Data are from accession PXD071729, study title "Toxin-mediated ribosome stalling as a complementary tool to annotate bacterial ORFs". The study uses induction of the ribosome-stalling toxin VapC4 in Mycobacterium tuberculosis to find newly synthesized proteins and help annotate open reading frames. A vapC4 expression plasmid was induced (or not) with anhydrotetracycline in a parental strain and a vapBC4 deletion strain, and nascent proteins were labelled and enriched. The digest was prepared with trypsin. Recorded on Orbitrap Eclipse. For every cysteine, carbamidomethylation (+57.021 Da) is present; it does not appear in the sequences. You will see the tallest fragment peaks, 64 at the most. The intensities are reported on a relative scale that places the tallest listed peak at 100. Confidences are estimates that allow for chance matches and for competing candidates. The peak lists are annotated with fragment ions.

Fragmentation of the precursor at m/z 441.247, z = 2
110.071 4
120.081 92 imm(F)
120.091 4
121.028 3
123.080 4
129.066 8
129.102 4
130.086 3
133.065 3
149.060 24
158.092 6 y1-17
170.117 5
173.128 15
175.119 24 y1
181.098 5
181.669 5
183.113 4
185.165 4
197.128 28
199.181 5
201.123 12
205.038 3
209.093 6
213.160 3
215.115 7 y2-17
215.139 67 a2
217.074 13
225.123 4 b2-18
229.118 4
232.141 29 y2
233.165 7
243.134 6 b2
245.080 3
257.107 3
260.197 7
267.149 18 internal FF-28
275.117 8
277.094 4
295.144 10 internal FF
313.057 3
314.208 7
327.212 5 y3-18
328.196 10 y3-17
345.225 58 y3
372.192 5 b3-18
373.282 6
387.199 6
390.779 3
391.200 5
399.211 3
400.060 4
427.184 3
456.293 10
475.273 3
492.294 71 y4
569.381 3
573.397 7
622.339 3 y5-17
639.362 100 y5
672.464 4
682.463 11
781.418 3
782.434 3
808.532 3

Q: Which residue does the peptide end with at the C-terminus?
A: Residue: arginine (R).

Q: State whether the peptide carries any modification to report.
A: No reportable modification.

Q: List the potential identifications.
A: EIFFLGR
Reliability: near certain

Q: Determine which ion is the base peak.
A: Peak m/z 639.362 -> y5: the last 5 residues (FFLGR), charge 1+.

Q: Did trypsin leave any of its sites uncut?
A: None present.